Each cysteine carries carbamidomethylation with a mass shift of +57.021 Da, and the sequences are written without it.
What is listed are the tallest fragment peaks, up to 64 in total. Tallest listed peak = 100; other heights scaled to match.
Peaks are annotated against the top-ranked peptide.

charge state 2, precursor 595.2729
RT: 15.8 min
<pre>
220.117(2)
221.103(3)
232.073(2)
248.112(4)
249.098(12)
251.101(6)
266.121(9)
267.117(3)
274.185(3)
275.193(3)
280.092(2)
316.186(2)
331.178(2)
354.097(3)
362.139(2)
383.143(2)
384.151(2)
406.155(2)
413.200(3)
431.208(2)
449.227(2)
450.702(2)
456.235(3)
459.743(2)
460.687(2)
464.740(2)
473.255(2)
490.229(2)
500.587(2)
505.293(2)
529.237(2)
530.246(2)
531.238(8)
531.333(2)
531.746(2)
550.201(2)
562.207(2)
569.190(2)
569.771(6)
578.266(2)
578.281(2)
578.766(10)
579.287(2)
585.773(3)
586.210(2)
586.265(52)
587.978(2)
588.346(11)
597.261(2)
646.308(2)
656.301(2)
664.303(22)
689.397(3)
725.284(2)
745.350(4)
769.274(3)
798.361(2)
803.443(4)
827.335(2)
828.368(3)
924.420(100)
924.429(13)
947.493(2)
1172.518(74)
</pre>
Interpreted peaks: y5 = 664.303, y7 = 924.420, y8 2+ = 531.238, b2 = 266.121, y3-NH3 = 431.208, b2-H2O = 248.112, b2-NH3 = 249.098, b6-NH3 = 725.284, precursor-H2O 2+ = 586.265, int YS = 251.101
Likeliest peptide: QHPYSEWSR
ID confidence: 0.90
Molecular formula: C53H72N16O16
Mass error: +0.0 ppm
Share of listed intensity explained: 50%
Protein: Outer membrane protein assembly factor BamD (bamD, Q9A6U9)
Residues: 70-78
Measured neutral mass: 1188.531 Da

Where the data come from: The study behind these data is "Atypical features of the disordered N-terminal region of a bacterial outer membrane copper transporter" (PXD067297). The sample was obtained from Caulobacter vibrioides NA1000. Experimental condition: strain: NA1000; medium: PYE. Proteins were subjected to digestion with trypsin. The data come from timsTOF Pro.